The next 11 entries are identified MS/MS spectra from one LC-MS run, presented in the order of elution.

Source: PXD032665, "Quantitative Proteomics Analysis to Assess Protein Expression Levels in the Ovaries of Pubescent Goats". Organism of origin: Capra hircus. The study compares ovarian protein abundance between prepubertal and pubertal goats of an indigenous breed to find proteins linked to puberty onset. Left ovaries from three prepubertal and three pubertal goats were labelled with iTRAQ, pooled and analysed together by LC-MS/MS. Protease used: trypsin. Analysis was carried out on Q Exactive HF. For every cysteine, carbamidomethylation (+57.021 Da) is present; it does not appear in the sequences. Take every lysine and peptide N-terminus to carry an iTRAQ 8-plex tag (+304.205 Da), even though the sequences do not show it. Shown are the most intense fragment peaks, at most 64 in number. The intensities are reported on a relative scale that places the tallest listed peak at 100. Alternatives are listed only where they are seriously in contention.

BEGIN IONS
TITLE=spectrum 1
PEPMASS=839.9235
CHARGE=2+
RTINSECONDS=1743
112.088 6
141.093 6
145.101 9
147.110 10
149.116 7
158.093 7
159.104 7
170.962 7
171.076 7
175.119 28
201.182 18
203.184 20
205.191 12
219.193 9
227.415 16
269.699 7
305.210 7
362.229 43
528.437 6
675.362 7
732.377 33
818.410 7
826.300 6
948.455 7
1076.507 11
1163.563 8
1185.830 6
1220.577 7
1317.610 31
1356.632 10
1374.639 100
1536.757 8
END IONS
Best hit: GPGSGASEGPGGAFAR
Probability correct: 99%
Alternative assignments: none
Modifications: only the fixed ones
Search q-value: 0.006
Peak identities: R-NH3 immonium 112.088; y(1)-NH3+ 158.093; y(1)+ 175.119; b(1)+ 362.229; y(7)+ 675.362; y(8)+ 732.377; y(10)+ 948.455; y(12)+ 1076.507; y(13)+ 1163.563; y(14)+ 1220.577; y(15)+ 1317.610

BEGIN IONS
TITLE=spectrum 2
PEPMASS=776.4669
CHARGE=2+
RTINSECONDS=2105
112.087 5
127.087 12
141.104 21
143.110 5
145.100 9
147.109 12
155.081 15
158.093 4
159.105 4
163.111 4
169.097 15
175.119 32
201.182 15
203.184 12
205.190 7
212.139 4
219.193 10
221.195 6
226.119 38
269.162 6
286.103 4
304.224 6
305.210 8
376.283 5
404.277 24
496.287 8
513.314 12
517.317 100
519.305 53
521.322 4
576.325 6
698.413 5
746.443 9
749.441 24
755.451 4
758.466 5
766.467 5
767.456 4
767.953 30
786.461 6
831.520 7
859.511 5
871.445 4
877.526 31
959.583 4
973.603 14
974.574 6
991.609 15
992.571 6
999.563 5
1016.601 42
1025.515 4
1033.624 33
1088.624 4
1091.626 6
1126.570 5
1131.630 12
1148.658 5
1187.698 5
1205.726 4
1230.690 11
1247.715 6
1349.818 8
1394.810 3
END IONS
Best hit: VDGPLPRPQLR
Probability correct: 98%
Alternative assignments: none
Modifications: only the fixed ones
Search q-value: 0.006
Peak identities: R-NH3 immonium 112.087; GP-CO internal 127.087; GP internal 155.081; y(1)-NH3+ 158.093; y(1)+ 175.119; PQ internal 226.119; cleaved tag 305.210; a(1)+ 376.283; b(1)+ 404.277; y(4)-NH3+ 496.287; y(4)+ 513.314; y(9)++ 517.317; b(2)+ 519.305; b(3)+ 576.325; y(6)-NH3+ 749.441; a(5)+ 758.466; y(6)+ 766.467; prec-H2O++ 767.456; prec-NH3++ 767.953; b(5)+ 786.461; y(8)-NH3+ 959.583; y(9)-NH3+ 1016.601; y(9)+ 1033.624; y(10)-NH3+ 1131.630; y(10)+ 1148.658; b(9)-NH3+ 1247.715

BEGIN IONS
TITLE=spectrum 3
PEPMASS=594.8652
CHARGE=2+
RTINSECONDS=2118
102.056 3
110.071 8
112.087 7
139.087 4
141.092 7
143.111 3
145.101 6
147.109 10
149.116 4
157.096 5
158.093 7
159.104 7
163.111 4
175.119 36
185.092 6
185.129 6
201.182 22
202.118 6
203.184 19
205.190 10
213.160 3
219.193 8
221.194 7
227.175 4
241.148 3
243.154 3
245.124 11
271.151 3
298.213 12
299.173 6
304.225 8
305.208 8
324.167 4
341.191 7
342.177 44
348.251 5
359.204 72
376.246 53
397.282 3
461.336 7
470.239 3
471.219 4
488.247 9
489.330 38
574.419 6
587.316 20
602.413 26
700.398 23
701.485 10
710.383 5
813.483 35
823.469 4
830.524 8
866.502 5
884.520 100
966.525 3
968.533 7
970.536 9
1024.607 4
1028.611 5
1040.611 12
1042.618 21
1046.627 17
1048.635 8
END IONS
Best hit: ALIVEPSR
Probability correct: 99%
Alternative assignments: none
Modifications: only the fixed ones
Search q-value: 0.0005
Taxon: Capra hircus
Peak identities: E immonium 102.056; R-NH3 immonium 112.087; PS-CO internal 157.096; y(1)-NH3+ 158.093; y(1)+ 175.119; PS internal 185.092; IV internal 213.160; LI internal 227.175; y(2)-NH3+ 245.124; y(3)-H2O+ 341.191; y(3)-NH3+ 342.177; a(1)+ 348.251; y(3)+ 359.204; b(1)+ 376.246; a(2)+ 461.336; y(4)-H2O+ 470.239; y(4)-NH3+ 471.219; y(4)+ 488.247; b(2)+ 489.330; a(3)+ 574.419; y(5)+ 587.316; b(3)+ 602.413; y(6)+ 700.398; b(4)+ 701.485; y(7)+ 813.483; b(5)+ 830.524

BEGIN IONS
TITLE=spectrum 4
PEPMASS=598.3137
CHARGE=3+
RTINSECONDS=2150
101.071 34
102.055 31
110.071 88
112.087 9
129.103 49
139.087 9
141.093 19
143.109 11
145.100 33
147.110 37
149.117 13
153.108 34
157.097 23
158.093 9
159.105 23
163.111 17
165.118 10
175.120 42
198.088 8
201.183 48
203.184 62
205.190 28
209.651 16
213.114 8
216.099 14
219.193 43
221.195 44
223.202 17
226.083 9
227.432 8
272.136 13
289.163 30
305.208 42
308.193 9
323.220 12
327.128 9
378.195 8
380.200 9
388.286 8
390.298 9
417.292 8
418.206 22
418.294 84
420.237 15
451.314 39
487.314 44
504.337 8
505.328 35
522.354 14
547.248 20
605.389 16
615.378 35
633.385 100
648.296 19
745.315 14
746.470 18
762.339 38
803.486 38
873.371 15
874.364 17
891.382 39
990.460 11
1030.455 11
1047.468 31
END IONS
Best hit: LSQIGVENTEENR
Probability correct: 99%
Alternative assignments: none
Modifications: only the fixed ones
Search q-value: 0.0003
Taxon: Capra hircus
Peak identities: Q immonium 101.071; E immonium 102.055; R-NH3 immonium 112.087; GV-CO internal 129.103; GV internal 157.097; y(1)-NH3+ 158.093; y(1)+ 175.120; SQ-H2O internal 198.088; SQ internal 216.099; y(2)-NH3+ 272.136; y(2)+ 289.163; a(1)+ 390.298; y(3)+ 418.206; b(1)+ 418.294; b(2)-H2O+ 487.314; b(2)+ 505.328; y(4)+ 547.248; a(3)+ 605.389; b(3)-H2O+ 615.378; b(3)+ 633.385; y(5)+ 648.296; y(6)-NH3+ 745.315; b(4)+ 746.470; y(6)+ 762.339; b(5)+ 803.486; y(7)-H2O+ 873.371; y(7)-NH3+ 874.364; y(7)+ 891.382; y(8)+ 990.460; y(9)-NH3+ 1030.455; y(9)+ 1047.468

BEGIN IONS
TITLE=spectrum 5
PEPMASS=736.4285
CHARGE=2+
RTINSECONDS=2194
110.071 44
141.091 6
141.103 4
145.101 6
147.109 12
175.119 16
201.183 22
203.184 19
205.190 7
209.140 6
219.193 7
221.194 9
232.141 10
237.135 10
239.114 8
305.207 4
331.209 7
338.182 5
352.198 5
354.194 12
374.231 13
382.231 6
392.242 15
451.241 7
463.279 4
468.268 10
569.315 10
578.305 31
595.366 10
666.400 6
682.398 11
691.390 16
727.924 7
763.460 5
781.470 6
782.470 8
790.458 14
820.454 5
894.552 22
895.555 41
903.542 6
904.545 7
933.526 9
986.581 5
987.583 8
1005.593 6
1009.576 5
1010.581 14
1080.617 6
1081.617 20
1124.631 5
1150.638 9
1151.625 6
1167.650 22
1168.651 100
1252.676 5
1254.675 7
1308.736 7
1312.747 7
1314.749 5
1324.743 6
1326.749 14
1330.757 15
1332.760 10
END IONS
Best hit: SADLVLTHVGR
Probability correct: 99%
Alternative assignments: none
Modifications: only the fixed ones
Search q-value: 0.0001
Peak identities: H immonium 110.071; y(1)+ 175.119; y(2)+ 232.141; y(3)+ 331.209; THV internal 338.182; LTH internal 352.198; y(7)-H2O++ 382.231; b(1)+ 392.242; y(4)-NH3+ 451.241; b(2)+ 463.279; y(4)+ 468.268; y(5)+ 569.315; b(3)+ 578.305; y(6)+ 682.398; b(4)+ 691.390; prec-NH3++ 727.924; y(7)-H2O+ 763.460; y(7)+ 781.470; b(5)+ 790.458; y(8)+ 894.552; b(6)+ 903.542; b(6)+ isotope 904.545; b(7)-H2O+ 986.581; y(9)+ 1009.576; y(10)+ 1080.617

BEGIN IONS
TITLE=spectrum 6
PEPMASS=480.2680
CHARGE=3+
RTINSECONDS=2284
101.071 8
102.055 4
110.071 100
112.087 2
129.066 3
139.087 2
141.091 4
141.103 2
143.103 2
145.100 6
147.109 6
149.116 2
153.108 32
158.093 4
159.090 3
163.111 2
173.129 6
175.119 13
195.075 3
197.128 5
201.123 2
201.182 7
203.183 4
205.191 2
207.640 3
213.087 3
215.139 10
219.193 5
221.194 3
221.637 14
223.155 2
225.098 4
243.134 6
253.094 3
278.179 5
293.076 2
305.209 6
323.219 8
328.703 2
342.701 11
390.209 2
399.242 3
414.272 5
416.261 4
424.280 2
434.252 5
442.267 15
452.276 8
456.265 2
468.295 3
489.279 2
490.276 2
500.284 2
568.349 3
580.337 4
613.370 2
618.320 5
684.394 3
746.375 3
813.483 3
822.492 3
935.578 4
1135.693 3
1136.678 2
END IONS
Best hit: FQLQSDQLR
Probability correct: 90%
Alternative assignments: none
Modifications: only the fixed ones
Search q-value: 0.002
Peak identities: Q immonium 101.071; R-NH3 immonium 112.087; y(1)-NH3+ 158.093; y(1)+ 175.119; cleaved tag 305.209; y(3)+ 416.261; a(1)+ 424.280; b(1)+ 452.276; b(2)+ 580.337; y(5)+ 618.320; y(6)+ 746.375

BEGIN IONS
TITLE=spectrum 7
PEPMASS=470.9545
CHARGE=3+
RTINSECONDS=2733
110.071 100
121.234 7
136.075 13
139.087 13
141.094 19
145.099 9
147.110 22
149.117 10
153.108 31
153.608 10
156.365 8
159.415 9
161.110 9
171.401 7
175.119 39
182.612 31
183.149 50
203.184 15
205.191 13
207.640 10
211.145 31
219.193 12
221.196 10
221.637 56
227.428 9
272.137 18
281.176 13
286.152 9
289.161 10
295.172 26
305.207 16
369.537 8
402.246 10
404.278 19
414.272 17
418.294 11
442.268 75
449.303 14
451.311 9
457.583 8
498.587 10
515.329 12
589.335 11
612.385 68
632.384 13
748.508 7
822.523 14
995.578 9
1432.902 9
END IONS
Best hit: HFPIPLINR
Probability correct: 99%
Alternative assignments: none
Modifications: only the fixed ones
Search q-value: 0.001
Taxon: Capra hircus
Peak identities: H immonium 110.071; y(1)+ 175.119; PI-CO internal 183.149; PI internal 211.145; b(1)++ 221.637; y(2)-NH3+ 272.137; y(2)+ 289.161; b(2)++ 295.172; y(3)+ 402.246; a(1)+ 414.272; b(1)+ 442.268; y(4)+ 515.329; b(2)+ 589.335; y(5)+ 612.385; y(7)+ 822.523

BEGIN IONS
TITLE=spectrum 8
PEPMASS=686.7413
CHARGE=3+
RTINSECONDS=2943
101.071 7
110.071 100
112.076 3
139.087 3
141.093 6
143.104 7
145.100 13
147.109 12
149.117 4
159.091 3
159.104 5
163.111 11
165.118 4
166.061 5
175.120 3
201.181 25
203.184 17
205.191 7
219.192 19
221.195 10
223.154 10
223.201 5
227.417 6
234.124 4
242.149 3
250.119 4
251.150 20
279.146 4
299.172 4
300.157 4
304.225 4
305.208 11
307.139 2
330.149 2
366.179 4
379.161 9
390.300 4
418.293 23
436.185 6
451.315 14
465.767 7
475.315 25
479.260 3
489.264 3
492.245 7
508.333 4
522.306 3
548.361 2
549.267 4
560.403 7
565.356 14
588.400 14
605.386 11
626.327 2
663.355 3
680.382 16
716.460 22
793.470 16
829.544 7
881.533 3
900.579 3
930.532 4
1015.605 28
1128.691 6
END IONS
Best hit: LGIQLADLHLDNK
Probability correct: 99%
Alternative assignments: none
Modifications: only the fixed ones
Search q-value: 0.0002
Peak identities: Q immonium 101.071; H immonium 110.071; LH-CO internal 223.154; IQ internal 242.149; LH internal 251.150; GIQ internal 299.172; a(1)+ 390.300; b(1)+ 418.293; y(1)+ 451.315; y(5)++ 465.767; b(2)+ 475.315; DLHL internal 479.260; y(6)++ 522.306; a(3)+ 560.403; y(2)+ 565.356; b(3)+ 588.400; y(3)-NH3+ 663.355; y(3)+ 680.382; b(4)+ 716.460; y(4)+ 793.470; b(5)+ 829.544; b(6)+ 900.579; y(5)+ 930.532; b(7)+ 1015.605; b(8)+ 1128.691

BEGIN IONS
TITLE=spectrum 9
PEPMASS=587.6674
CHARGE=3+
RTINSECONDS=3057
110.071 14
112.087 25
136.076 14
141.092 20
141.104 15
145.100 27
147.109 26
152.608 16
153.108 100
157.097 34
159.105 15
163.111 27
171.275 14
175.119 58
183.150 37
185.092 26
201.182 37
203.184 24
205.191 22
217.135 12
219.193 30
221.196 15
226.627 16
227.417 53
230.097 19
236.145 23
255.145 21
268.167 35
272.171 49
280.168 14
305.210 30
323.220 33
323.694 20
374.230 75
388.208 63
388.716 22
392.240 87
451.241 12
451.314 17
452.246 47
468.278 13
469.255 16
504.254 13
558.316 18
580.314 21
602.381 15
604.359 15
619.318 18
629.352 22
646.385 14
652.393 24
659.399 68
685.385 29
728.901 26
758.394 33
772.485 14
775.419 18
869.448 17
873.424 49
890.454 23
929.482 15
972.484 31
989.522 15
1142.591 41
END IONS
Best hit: SPLGLVDEAFRPR
Probability correct: 99%
Alternative assignments: none
Modifications: only the fixed ones
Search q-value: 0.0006
Taxon: Capra hircus
Peak identities: R-NH3 immonium 112.087; y(1)+ 175.119; y(2)-NH3+ 255.145; PLG internal 268.167; y(2)+ 272.171; cleaved tag 305.210; y(5)++ 323.694; y(6)++ 388.208; b(1)+ 392.240; EAFR internal 504.254; y(4)-NH3+ 558.316; y(10)++ 580.314; b(3)+ 602.381; y(5)-NH3+ 629.352; y(5)+ 646.385; b(4)+ 659.399; y(12)++ 685.385; y(6)-NH3+ 758.394; b(5)+ 772.485; y(6)+ 775.419; y(7)-NH3+ 873.424; y(7)+ 890.454; y(8)-NH3+ 972.484; y(8)+ 989.522; y(10)-NH3+ 1142.591

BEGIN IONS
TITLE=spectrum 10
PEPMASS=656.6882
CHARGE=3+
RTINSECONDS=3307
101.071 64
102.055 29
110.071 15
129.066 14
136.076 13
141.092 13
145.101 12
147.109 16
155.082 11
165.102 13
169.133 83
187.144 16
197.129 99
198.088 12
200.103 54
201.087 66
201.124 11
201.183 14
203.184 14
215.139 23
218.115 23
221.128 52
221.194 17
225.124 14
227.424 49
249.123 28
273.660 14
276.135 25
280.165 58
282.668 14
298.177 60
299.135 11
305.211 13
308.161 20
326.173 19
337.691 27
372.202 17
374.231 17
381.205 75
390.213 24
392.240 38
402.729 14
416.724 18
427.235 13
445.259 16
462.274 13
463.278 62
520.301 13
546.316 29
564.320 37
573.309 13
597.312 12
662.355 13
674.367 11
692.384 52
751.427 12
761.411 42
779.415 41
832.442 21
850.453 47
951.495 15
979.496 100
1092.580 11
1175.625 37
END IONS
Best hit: SATQSAEITIPVTFQA
Probability correct: 99%
Alternative assignments: none
Modifications: only the fixed ones
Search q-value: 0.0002
Peak identities: Q immonium 101.071; E immonium 102.055; y(2)-H2O+ 200.103; y(2)-NH3+ 201.087; y(2)+ 218.115; PVT-H2O internal 280.165; PVT internal 298.177; cleaved tag 305.211; b(1)+ 392.240; b(2)+ 463.278; b(3)-H2O+ 546.316; b(3)+ 564.320; y(6)+ 662.355; b(4)-H2O+ 674.367; b(4)+ 692.384; b(5)-H2O+ 761.411; b(5)+ 779.415; b(6)-H2O+ 832.442; b(6)+ 850.453; a(7)+ 951.495; b(7)+ 979.496; b(8)+ 1092.580; b(9)-H2O+ 1175.625

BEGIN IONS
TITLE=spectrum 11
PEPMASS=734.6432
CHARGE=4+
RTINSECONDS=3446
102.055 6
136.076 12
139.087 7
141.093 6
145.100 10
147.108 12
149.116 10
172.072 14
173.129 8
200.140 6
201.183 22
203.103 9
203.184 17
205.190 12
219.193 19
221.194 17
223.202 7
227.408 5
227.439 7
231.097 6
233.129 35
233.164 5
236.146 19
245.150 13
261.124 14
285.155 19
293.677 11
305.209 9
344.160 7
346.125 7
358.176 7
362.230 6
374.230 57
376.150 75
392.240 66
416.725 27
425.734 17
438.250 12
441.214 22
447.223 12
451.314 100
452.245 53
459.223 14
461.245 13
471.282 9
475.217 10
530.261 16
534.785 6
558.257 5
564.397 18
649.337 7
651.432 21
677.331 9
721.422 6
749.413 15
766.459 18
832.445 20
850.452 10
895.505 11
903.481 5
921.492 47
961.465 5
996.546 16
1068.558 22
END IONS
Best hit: SPPYTAFLGNLPYDVTEDSIK
Probability correct: 99%
Alternative assignments: none
Modifications: only the fixed ones
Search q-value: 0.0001
Taxon: Capra hircus
Peak identities: E immonium 102.055; Y immonium 136.076; LGN internal 285.155; cleaved tag 305.209; TED internal 346.125; PPY internal 358.176; PYD internal 376.150; b(1)+ 392.240; y(1)+ 451.314; PPYT internal 459.223; b(2)-H2O+ 471.282; PYDV internal 475.217; PPYTA internal 530.261; y(2)+ 564.397; y(3)+ 651.432; b(4)+ 749.413; y(4)+ 766.459; b(5)-H2O+ 832.445; b(5)+ 850.452; y(5)+ 895.505; b(6)-H2O+ 903.481; b(6)+ 921.492; y(6)+ 996.546; b(7)+ 1068.558